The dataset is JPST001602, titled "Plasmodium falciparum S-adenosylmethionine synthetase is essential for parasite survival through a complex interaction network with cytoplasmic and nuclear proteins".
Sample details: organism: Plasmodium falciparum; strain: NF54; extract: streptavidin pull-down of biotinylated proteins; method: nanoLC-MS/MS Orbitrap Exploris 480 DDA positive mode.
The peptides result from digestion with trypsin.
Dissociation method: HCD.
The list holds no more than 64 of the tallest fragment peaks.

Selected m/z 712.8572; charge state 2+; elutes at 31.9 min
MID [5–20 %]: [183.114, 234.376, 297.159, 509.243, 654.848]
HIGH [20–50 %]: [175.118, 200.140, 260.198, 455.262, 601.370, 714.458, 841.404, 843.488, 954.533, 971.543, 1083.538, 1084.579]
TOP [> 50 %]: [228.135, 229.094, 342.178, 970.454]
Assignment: NNLIEYISSTDR (highly likely)
Modifications: none
Theoretical neutral mass: 1423.6943 Da
Precursor error: +3.9 ppm
Intensity explained: 60%
Neutral mass: 1423.700 Da
Order taken from the database: Y6-D11
Peak labels: [(175.118, "y1"), (200.140, "int NL-CO"), (228.135, "int NL"), (229.094, "b2"), (342.178, "b3"), (455.262, "b4"), (841.404, "y7"), (970.454, "y8"), (1083.538, "y9")]